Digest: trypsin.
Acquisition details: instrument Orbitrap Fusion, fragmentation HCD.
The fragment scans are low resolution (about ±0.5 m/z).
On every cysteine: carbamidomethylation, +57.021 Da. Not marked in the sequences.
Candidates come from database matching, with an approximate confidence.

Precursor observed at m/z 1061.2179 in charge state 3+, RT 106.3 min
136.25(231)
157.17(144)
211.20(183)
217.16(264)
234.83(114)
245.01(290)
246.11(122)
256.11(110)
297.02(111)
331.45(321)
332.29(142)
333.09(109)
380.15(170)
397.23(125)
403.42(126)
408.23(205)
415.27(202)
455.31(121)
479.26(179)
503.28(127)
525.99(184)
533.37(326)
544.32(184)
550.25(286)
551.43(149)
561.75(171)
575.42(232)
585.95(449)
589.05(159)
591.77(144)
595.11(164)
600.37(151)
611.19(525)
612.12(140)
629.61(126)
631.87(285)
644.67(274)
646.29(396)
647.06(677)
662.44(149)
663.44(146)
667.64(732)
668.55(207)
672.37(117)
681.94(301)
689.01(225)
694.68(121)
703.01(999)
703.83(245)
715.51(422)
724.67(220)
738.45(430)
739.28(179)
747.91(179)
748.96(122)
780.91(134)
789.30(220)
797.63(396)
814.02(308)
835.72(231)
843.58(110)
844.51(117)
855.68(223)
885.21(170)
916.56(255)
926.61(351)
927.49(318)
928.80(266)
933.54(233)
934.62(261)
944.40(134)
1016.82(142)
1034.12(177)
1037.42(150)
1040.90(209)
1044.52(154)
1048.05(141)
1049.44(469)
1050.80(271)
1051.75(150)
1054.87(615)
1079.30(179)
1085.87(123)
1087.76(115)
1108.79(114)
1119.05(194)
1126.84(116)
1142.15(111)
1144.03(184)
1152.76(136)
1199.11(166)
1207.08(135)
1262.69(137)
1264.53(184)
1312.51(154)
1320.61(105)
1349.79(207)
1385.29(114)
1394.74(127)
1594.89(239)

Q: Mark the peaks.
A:
y3 +GVR: 331.45
y5 +SD: 533.37
y6 +L: 646.29
y8 +WT: 933.54
y11 +TID: 1262.69
y12 +S: 1349.79
y14^2 +PF: 797.63
y23^2: 1320.61
b3 +ALA: 256.11
b9: 926.61
b11^2 +PF: 585.95
b12^2 +Y: 667.64
b13^2 +A: 703.01
b14^2 +A: 738.45
b16^2 +LP: 843.58
b11-18: 1152.76
a2 or y1-18: 157.17
Imm-Y: 136.25

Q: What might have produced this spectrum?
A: ALAATDNRIPFYAALPFSTIDWTLSDGVR (99%)